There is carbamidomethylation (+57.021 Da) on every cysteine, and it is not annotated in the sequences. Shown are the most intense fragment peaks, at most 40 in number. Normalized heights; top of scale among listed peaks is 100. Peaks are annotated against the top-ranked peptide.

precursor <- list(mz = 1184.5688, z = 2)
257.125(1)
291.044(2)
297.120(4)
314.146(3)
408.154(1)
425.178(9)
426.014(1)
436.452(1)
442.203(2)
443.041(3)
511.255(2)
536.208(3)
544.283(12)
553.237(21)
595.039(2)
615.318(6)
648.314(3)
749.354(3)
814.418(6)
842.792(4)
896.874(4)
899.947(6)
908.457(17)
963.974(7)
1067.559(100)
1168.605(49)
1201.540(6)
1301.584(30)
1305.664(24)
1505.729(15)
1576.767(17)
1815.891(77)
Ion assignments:
544.283 → y5+
615.318 → y6+
814.418 → y8+
1067.559 → y11+
1168.605 → y12+
1305.664 → y13+
1505.729 → y15+
1576.767 → y16+
1815.891 → y19+
908.457 → y19++
297.120 → b3+
425.178 → b4+
553.237 → b5+
1301.584 → b13+
899.947 → y19-NH3++
963.974 → y20-NH3++
408.154 → b4-NH3+
536.208 → b5-NH3+
257.125 → internal QQ
314.146 → internal GQQ
442.203 → internal GQQQ
Suggested sequence: [Gln->pyro-Glu]-QGQQQPAAAAEHTPGVQAAPTGNR - good, 90%
Modifications: cyclisation to pyroglutamate on the N-terminus; Molecular formula: C98H154N34O35; Calculated mass: 2367.1316 Da; Error: -3.6 ppm; Explained intensity: 93%; Cleavages seen: 11 of 23; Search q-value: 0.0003; Source protein: Uncharacterized protein (CHLRE_06g278102v5, A0A2K3DNW4); Protein positions: 169-192; Residues whose order the peaks leave open: Q1-Q3, P6-A8, A10-E11, P14-V16, Q17-A18, P20-R24

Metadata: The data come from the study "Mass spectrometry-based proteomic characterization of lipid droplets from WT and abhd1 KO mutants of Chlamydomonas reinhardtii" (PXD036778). The sample material stems from Chlamydomonas reinhardtii. Conditions of this sample: material: isolated lipid droplets; treatment: nitrogen starvation; genotype: abhd1-2 knockout. Digestion: trypsin. What were the spectra measured on? Q Exactive HF.